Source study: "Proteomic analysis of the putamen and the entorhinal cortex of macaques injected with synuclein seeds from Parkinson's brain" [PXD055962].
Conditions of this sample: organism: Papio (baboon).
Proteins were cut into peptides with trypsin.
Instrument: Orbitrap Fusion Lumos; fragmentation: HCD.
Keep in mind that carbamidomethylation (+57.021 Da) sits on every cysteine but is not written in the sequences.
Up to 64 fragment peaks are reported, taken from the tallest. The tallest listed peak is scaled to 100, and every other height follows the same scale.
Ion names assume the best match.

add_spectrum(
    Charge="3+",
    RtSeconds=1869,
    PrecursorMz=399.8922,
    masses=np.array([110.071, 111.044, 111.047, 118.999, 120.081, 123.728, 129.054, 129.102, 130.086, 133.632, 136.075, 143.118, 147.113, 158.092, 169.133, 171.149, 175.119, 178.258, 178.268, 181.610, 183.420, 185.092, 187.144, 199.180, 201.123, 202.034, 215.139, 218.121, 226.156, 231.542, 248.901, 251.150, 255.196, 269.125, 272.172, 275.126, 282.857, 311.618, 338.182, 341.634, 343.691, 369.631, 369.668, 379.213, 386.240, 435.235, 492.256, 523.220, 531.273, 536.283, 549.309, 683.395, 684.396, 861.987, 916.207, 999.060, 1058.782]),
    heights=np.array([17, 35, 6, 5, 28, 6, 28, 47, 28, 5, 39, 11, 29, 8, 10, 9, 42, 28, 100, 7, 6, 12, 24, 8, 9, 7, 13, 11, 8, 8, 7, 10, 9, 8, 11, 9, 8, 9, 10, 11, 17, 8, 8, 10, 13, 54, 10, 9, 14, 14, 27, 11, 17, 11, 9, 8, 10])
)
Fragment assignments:
175.119,y1
338.182,y2
435.235,y3
218.121,y3^2
536.283,y4
386.240,b4
158.092,y1-17
136.075,imm(Y)
Rank 1: KGTVYLTPYR (0.99)
Modifications: none
Precursor mass error: -0.5 ppm
Share of listed intensity explained: 20%
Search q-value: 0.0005
Source protein: WW domain binding protein 2 (WBP2, A0A096NSZ1)
Residues whose order the peaks leave open: K1-V4, Y5-L6